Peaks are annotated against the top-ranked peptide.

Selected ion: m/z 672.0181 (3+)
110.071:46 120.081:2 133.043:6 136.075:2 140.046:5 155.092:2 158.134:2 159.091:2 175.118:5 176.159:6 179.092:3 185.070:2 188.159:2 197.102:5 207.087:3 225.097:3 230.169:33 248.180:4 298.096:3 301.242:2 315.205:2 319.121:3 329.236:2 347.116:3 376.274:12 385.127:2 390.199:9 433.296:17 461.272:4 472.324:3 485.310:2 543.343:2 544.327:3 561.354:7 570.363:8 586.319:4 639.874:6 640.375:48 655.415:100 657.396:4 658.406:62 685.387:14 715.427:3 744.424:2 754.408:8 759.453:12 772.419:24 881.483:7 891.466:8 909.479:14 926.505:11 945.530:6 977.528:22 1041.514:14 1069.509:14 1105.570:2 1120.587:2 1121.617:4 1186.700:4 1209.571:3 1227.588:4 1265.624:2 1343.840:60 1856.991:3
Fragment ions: 658.406 -> y4; 110.071 -> immonium H; 230.169 -> tag ion; 772.419 -> b5; 433.296 -> y2; 1069.509 -> b7; 1041.514 -> a7; 909.479 -> b6; 685.387 -> b4; 759.453 -> y5; 376.274 -> y1; 390.199 -> b1; 891.466 -> b6-H2O; 754.408 -> b5-H2O; 561.354 -> y3; 881.483 -> a6; 133.043 -> immonium C(cam); 945.530 -> y6; 586.319 -> b3; 657.396 -> a4; 461.272 -> a2; 544.327 -> y3-NH3; 543.343 -> y3-H2O; 159.091 -> immonium W; 744.424 -> a5; 1105.570 -> y7; 385.127 -> int SHC(+57.02)
Candidate peptides:
#1 (+229.16)-C(+57.02)VPVSHC(+57.02)WTPQGK(+229.16) (confidence 99%)
Mods: a TMT 6/10/11-plex tag on the N-terminus, carbamidomethylation on C1, carbamidomethylation on C7 and a TMT 6/10/11-plex tag on K13 | Molecular formula: C83[13C]8H142N22[15N]2O23S2 | Monoisotopic mass: 2013.0330 Da | Precursor mass error: -0.3 ppm | Matched intensity: 49% | Taxon: Nematostella vectensis | Neutral mass: 2013.032 Da | Order not fixed by the main ion series: V2-P3

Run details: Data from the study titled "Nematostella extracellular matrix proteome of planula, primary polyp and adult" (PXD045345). Material from Nematostella vectensis was analysed. Recorded for this sample: material: decellularized mesoglea (extracellular matrix). Proteins were digested with trypsin. The peptides were measured on Q Exactive.